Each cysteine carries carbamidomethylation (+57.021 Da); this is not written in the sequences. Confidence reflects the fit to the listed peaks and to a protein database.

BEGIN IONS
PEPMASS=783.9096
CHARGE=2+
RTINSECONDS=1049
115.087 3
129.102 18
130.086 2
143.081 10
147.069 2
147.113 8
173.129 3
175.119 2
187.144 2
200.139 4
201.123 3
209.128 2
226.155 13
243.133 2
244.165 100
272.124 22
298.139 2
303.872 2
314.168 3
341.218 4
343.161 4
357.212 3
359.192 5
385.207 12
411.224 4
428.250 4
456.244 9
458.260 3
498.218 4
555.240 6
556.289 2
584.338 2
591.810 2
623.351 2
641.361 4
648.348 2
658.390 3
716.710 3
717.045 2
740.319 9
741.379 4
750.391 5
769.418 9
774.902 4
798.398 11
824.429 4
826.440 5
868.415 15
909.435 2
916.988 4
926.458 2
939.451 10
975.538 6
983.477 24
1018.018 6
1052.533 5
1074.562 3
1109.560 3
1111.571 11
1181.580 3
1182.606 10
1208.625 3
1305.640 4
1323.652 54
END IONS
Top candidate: AAELAKGQGPGEVDPK, probability 99%
PTMs: none
Elemental formula: C67H111N19O24
Calculated mass: 1565.8049 Da
Error: -0.2 ppm
Explained intensity: 77%
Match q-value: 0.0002
From protein: NADH dehydrogenase [ubiquinone] 1 beta subcomplex subunit 7 (NDUFB7, P17568)
Residues: 119-134
Organism: Homo sapiens
Neutral mass: 1565.805 Da
Order taken from the database: P10-E12
Ions assigned:
* 147.113 = y1
* 244.165 = y2
* 359.192 = y3
* 458.260 = y4
* 741.379 = y7
* 798.398 = y8
* 926.458 = y9
* 983.477 = y10
* 1111.571 = y11
* 556.289 = y11++
* 1182.606 = y12
* 591.810 = y12++
* 648.348 = y13++
* 143.081 = b2
* 272.124 = b3
* 385.207 = b4
* 456.244 = b5
* 584.338 = b6
* 641.361 = b7
* 769.418 = b8
* 826.440 = b9
* 1109.560 = b12
* 1208.625 = b13
* 1323.652 = b14
* 129.102 = y1-H2O
* 130.086 = y1-NH3
* 226.155 = y2-H2O
* 909.435 = y9-NH3
* 623.351 = b7-H2O
* 1305.640 = b14-H2O
* 115.087 = a2
* 357.212 = a4
* 428.250 = a5
* 774.902 = precursor-H2O++
* 200.139 = internal-AK
* 243.133 = internal-EL
* 314.168 = internal-AEL
* 498.218 = internal-PGEVD

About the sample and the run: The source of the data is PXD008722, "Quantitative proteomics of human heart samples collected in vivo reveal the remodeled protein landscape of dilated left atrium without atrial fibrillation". Species: Homo sapiens. Recorded for this sample: material: right atrium biopsy; clinical group: mitral valve regurgitation; fraction: 1. Digestion enzyme: trypsin. Spectra were recorded on Q Exactive using HCD fragmentation.